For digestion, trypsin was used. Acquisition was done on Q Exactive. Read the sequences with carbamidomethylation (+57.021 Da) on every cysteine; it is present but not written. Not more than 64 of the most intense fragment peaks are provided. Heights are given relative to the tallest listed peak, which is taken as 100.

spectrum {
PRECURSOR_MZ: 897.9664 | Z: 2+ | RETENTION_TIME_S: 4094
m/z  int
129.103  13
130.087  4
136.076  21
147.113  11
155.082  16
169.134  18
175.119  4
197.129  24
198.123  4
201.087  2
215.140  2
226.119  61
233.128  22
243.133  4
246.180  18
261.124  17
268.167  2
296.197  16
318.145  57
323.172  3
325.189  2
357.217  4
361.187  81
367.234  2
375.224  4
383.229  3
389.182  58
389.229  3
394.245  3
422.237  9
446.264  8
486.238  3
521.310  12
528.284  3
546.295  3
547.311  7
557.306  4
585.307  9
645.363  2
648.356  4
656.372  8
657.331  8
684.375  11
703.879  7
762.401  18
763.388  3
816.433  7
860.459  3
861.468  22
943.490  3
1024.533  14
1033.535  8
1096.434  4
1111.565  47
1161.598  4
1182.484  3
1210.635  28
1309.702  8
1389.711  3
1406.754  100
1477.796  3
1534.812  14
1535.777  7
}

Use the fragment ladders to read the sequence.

The neutral mass is 1793.918 Da for the 2+ precursor at m/z 897.9664.

For the y series, read from the C-terminus and start from water plus a proton (19.018):
y1 147.113: +128.095 = K
y2 246.180: +99.067 = V
y3 375.224: +129.044 = E
y4 446.264: +71.040 = A
y5 547.311: +101.047 = T
y6 648.356: +101.045 = T
y7 762.401: +114.045 = N
y8 861.468: +99.067 = V
y9 1024.533: +163.065 = Y
y10 1111.565: +87.032 = S
y11 1210.635: +99.070 = V
y12 1309.702: +99.067 = V
y13 1406.754: +97.052 = P
y14 1477.796: +71.042 = A
y15 1534.812: +57.016 = G
End of the y ladder to MH+: 260.11 = a gap consistent with L/I + M(+15.99), or P + Y

b series, reading in from the N-terminus, initial value a proton (1.007):
b2 261.124: +260.117 = a gap consistent with L/I + M(+15.99), or P + Y
b3 318.145: +57.021 = G
b4 389.182: +71.037 = A
b5 486.238: +97.056 = P
b6 585.307: +99.069 = V
b7 684.375: +99.068 = V
b ion 1033.535: +349.160 = a gap consistent with W + Y

From these steps alone: [260.117 Da]GAPVVSYVNTTAEVK.

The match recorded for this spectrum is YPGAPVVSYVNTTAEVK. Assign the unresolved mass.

260.117: YP, 260.116 by calculation
Its calculated mass is 1793.920 Da, and the precursor gives 1793.918.

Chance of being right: 99%
Assignments: 129.103 y1-H2O; 130.087 y1-NH3; 136.076 imm(Y); 147.113 y1; 155.082 int. PG; 169.134 int. PV-CO; 197.129 int. PV; 201.087 int. AE; 226.119 int. PGA; 233.128 a2; 246.180 y2; 261.124 b2; 268.167 int. APV; 296.197 int. PVV; 318.145 b3; 323.172 int. PGAP; 325.189 int. GAPV; 357.217 y3-H2O; 361.187 a4; 367.234 int. APVV; 375.224 y3; 383.229 int. PVVS; 389.182 b4; 422.237 y8-H2O++; 446.264 y4; 486.238 b5; 521.310 int. PGAPVV; 546.295 int. PVVSY; 547.311 y5; 557.306 a6; 585.307 b6; 645.363 int. PVVSYV; 648.356 y6; 684.375 b7; 703.879 y13++; 762.401 y7; 816.433 y16++; 861.468 y8; 1024.533 y9; 1033.535 b10; 1111.565 y10; 1210.635 y11; 1309.702 y12; 1406.754 y13; 1477.796 y14; 1534.812 y15